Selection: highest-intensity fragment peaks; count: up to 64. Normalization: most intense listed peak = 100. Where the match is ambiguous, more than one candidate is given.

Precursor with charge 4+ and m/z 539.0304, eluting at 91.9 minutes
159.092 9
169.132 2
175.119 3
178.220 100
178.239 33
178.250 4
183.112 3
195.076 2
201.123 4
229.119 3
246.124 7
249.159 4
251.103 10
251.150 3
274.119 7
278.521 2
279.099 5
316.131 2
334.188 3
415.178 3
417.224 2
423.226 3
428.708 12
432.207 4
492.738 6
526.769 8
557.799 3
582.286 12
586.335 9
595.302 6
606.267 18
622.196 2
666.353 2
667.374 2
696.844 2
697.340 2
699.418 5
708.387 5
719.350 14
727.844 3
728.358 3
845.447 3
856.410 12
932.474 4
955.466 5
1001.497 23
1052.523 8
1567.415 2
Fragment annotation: 175.119 y1, 432.207 y3, 606.267 y5, 719.350 y6, 856.410 y7, 428.708 y7(2+), 1052.523 y9, 526.769 y9(2+), 727.844 y12(2+), 586.335 b5, 699.418 b6, 415.178 y3-NH3, 582.286 y10-H2O(2+), 334.188 int(PVH), 159.092 W immonium
Likeliest peptide: KWITGISWEPVHLSSPC(cam)R
Chance of being right: 0.99
Runners-up: n/a
Modified residues: carbamidomethylation on C17
Formula: C98H149N27O26S
Matched intensity: 31%
Cleavages seen: 8 of 17
Neutral mass: 2152.092 Da

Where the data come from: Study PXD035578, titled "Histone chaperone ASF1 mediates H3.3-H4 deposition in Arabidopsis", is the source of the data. Organism of origin: Arabidopsis thaliana. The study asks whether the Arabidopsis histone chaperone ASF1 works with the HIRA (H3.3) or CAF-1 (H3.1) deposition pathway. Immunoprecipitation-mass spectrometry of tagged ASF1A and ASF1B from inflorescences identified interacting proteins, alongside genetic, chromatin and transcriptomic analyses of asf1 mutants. Experimental condition: strain: Col-0; method: IP-MS, 140 min gradient, Orbitrap. enzyme=trypsin. Fragmentation was done with HCD.